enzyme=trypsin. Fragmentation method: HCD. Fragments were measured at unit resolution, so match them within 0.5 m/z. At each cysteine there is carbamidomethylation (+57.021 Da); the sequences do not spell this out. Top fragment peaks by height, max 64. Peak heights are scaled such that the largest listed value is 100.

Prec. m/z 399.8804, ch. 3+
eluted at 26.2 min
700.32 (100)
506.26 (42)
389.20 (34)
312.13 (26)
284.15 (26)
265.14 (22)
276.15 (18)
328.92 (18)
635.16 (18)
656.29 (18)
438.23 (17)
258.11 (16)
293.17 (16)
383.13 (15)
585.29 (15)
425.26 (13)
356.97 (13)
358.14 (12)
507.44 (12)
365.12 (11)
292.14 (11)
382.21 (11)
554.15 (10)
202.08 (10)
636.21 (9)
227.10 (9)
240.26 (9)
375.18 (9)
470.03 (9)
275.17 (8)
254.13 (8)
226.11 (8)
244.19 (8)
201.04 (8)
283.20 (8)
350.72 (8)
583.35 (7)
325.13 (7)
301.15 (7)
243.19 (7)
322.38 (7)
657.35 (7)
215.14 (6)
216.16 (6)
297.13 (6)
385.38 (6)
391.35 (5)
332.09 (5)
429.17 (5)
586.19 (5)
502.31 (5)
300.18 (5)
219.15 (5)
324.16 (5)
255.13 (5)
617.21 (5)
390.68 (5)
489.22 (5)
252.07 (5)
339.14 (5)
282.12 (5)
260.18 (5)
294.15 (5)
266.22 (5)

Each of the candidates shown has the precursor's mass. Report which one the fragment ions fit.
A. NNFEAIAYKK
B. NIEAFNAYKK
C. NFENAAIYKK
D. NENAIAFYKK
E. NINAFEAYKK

Option D: NENAIAFYKK.

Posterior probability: 0.99
Assigned peaks: 226.11: b2-18; 227.10: b2-17; 244.19: b2; 258.11: y2-17; 275.17: y2; 328.92: y5(2+); 385.38: y6(2+); 429.17: b4; 438.23: y3; 585.29: y4; 586.19: y4 iso1; 656.29: y5; 657.35: y5 iso1